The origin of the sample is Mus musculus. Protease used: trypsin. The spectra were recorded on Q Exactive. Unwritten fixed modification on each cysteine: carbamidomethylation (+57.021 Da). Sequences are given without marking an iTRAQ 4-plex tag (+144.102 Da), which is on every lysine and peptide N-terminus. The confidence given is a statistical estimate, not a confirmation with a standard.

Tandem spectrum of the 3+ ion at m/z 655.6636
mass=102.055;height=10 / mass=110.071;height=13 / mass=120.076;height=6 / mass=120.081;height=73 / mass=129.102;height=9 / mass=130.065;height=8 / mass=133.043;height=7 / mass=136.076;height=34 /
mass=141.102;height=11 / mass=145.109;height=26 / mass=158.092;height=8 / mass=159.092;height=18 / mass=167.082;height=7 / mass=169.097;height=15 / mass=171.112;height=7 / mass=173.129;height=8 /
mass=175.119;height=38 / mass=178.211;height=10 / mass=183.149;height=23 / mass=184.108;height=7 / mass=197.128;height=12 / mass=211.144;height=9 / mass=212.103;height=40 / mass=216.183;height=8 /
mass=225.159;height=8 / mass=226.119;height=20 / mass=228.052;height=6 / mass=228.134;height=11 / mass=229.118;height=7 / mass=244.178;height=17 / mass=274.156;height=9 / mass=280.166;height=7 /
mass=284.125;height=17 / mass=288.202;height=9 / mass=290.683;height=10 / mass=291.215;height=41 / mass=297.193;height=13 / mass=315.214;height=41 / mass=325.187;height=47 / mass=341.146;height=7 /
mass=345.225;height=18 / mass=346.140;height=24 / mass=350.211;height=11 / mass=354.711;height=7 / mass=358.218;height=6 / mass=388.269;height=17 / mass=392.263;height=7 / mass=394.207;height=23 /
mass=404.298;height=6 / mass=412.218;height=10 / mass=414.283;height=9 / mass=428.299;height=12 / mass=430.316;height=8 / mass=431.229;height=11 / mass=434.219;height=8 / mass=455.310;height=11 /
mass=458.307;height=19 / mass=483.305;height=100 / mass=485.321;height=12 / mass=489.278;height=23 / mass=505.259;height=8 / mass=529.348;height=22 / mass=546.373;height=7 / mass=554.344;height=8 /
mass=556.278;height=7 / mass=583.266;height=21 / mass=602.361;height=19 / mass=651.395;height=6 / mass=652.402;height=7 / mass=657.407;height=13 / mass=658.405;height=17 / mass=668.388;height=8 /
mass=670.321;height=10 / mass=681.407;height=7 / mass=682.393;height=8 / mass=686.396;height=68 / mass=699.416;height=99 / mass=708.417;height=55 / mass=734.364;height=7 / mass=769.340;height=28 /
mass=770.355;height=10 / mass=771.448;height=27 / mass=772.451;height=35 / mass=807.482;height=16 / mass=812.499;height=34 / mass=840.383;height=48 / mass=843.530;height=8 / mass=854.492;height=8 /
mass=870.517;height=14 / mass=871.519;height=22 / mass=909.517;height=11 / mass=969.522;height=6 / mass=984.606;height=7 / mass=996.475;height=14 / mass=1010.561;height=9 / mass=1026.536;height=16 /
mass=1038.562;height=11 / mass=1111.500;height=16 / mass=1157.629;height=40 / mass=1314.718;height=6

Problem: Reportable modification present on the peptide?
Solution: No, none to report.

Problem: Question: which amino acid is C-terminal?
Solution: It is arginine (R).

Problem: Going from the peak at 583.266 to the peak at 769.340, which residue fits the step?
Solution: The gap amounts to 186.074; the matching residue is tryptophan (W) at residue mass 186.079.

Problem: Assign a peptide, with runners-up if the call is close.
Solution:
  GLLGSNPADGVAWTCFR - 99%

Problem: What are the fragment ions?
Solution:
| m/z | ion |
|---|---|
| 175.119 | y1 |
| 583.266 | y4 |
| 769.340 | y5 |
| 840.383 | y6 |
| 996.475 | y8 |
| 1111.500 | y9 |
| 315.214 | b2 |
| 428.299 | b3 |
| 485.321 | b4 |
| 686.396 | b6 |
| 854.492 | b8 |
| 969.522 | b9 |
| 1026.536 | b10 |
| 158.092 | y1-NH3 |
| 554.344 | b5-H2O |
| 668.388 | b6-H2O |
| 658.405 | a6 |
| 228.134 | internal GVA |
| 284.125 | internal PAD |
| 341.146 | internal PADG |
| 120.081 | imm(F) |
| 133.043 | imm(C(cam)) |
| 159.092 | imm(W) |
| 145.109 | tag ion |